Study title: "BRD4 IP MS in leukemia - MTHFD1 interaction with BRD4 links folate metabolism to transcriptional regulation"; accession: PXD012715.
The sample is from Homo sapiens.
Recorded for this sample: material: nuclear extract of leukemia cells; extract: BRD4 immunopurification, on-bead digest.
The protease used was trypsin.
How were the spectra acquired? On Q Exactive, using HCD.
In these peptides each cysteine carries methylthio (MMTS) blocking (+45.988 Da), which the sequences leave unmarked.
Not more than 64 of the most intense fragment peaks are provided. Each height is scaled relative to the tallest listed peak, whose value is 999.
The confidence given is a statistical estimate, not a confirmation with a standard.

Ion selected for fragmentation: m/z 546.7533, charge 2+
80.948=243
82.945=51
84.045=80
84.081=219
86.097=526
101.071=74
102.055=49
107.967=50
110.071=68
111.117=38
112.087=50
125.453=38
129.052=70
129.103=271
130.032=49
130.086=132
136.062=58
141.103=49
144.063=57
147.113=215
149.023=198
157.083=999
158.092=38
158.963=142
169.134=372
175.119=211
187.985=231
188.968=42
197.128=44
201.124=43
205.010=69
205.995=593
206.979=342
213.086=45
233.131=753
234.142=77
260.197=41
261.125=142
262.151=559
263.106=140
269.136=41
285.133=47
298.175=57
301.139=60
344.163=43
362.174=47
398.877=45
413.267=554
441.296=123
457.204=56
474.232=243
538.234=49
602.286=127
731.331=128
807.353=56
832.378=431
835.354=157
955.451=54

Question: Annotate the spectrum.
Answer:
immonium E-H2O 84.05
immonium L/I 86.10
immonium Q 101.07
immonium E 102.06
immonium R-NH3 112.09
y1-NH3 158.09
y1 175.12
b2-CH4SO 197.13
a2 233.13
b2 261.13
y2 262.15
b3-CH4SO 298.18
b3-H2O 344.16
b3 362.17
y4-NH3 457.20
y4 474.23
parent-NH3++ 538.23
y5 602.29
y6 731.33
y7 832.38

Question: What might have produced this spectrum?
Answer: M(+15.99)ITEQPDSR
Match probability: 99%

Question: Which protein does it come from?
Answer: Isoform 2 of Nucleolysin TIAR (TIAL1, Q01085-2), residues 40 to 48.